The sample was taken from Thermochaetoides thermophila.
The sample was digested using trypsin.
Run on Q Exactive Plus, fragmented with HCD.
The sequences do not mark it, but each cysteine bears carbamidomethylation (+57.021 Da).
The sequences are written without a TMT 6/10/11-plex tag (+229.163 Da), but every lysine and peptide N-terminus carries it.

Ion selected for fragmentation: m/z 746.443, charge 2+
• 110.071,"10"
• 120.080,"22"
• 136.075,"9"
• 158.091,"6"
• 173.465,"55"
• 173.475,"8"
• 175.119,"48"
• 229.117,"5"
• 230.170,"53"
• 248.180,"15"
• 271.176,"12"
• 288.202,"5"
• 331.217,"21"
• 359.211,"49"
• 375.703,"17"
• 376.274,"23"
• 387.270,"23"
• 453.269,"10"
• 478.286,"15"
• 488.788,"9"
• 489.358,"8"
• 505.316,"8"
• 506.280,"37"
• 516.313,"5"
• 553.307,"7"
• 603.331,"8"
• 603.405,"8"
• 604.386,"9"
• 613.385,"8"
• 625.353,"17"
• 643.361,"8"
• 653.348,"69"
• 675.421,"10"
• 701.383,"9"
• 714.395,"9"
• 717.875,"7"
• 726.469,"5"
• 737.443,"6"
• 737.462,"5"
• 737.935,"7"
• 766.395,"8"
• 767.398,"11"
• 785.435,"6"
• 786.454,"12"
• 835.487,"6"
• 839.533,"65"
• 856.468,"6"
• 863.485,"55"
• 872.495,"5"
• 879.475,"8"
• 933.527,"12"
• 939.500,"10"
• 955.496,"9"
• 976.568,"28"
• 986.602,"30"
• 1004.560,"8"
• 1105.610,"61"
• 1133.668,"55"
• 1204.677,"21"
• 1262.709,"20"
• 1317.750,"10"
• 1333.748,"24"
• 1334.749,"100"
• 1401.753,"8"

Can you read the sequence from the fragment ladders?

Given a precursor m/z of 746.443 and a charge of 2+, the neutral mass equals 1490.871 Da.

The y ions, taken from the C-terminus, build up from water plus a proton (19.018):
y1 175.119: +156.101 = R
y2 288.202: +113.083 = L/I
y3 387.270: +99.068 = V
y4 516.313: +129.043 = E
y(n) 839.533: +323.220 = an unread stretch
y(n) 986.602: +147.069 = F
y(n) 1133.668: +147.066 = F
From the last y ion up to MH+: 358.21 = E with the terminal +229.16

b series, reading in from the N-terminus, initial value a proton (1.007):
b1 359.211: +358.204 = E with the terminal +229.16
b2 506.280: +147.069 = F
b3 653.348: +147.068 = F
b5 863.485: +210.137 = tentatively L/I + P, order unknown
b6 976.568: +113.083 = L/I
b7 1105.610: +129.042 = E
b8 1204.677: +99.067 = V
b9 1317.750: +113.073 = L/I
Taking water and the last b ion from MH+ leaves 156.12 = R

Partial sequence: EFF{210.137}LEVLR. Mass does not tell L from I, so L stands for either.

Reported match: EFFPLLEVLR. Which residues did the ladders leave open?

- PL: calculated 210.137, observed 210.137
The whole peptide comes to 1490.870 Da, against 1490.871 measured.

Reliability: 99%
What each peak is: 175.12 [y(1)+ +R]; 288.20 [y(2)+ +L]; 387.27 [y(3)+ +V]; 516.31 [y(4)+ +E]; 839.53 [y(7)+ +PLL]; 986.60 [y(8)+ +F]; 1133.67 [y(9)+ +F]; 359.21 [b(1)+ +E]; 506.28 [b(2)+ +F]; 653.35 [b(3)+ +F]; 863.49 [b(5)+ +PL]; 976.57 [b(6)+ +L]; 1105.61 [b(7)+ +E]; 1204.68 [b(8)+ +V]; 1317.75 [b(9)+ +L]; 158.09 [y(1)-NH3+]; 271.18 [y(2)-NH3+]; 331.22 [a(1)+]; 478.29 [a(2)+]; 625.35 [a(3)+]; 835.49 [a(5)+]; 229.12 [internal EV]; 453.27 [internal PLLE]; 120.08 [imm(F)]; 230.17 [intact tag]